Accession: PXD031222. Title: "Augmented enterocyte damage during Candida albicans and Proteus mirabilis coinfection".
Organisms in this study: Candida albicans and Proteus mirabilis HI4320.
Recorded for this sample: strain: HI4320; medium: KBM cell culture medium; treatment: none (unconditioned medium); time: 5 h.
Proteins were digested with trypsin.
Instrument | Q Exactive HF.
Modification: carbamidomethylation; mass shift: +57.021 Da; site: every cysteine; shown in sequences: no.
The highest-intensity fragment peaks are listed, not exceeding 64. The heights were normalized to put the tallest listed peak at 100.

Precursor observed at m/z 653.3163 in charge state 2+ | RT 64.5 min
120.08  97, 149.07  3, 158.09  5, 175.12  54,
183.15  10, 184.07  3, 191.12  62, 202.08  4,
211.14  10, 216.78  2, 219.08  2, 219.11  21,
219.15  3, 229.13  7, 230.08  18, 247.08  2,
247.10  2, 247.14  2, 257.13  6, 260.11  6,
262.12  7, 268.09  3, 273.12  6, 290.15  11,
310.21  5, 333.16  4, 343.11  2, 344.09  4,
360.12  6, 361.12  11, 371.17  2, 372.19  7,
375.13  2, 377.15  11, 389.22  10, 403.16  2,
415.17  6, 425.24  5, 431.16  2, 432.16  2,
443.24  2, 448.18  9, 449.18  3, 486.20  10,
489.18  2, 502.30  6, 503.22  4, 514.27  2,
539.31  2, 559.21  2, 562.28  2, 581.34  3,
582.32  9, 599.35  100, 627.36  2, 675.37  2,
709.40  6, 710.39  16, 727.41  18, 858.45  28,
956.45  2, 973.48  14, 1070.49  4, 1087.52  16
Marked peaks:
175.12,y1 +R
290.15,y2 +D
389.22,y3 +V
502.30,y4 +I
599.35,y5 +P
727.41,y6 +Q
858.45,y7 +M
973.48,y8 +D
1087.52,y9 +N
219.11,b2 +AF
333.16,b3 +N
448.18,b4 +D
158.09,y1-NH3
273.12,y2-NH3
372.19,y3-NH3
581.34,y5-H2O
582.32,y5-NH3
709.40,y6-H2O
710.39,y6-NH3
956.45,y8-NH3
1070.49,y9-NH3
431.16,b4-NH3
191.12,a2
183.15,internal PI-CO
202.08,internal ND-CO
211.14,internal PI
219.08,internal DM-CO
230.08,internal ND
247.08,internal DM
260.11,internal MQ
262.12,internal FN
310.21,internal PIV
361.12,internal NDM
375.13,internal DMQ
377.15,internal FND
425.24,internal PIVD
489.18,internal NDMQ
120.08,imm(F)
Ranking: {"AFNDMQPIVDR": "high"}
Mods: none; Error: -0.2 ppm; Explained intensity: 88%; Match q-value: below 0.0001; Source protein: Small ribosomal subunit protein bS20 (rpsT, B4F2T3); Protein positions: 50-60; Protein's organism: Proteus mirabilis; Observed mass: 1304.618 Da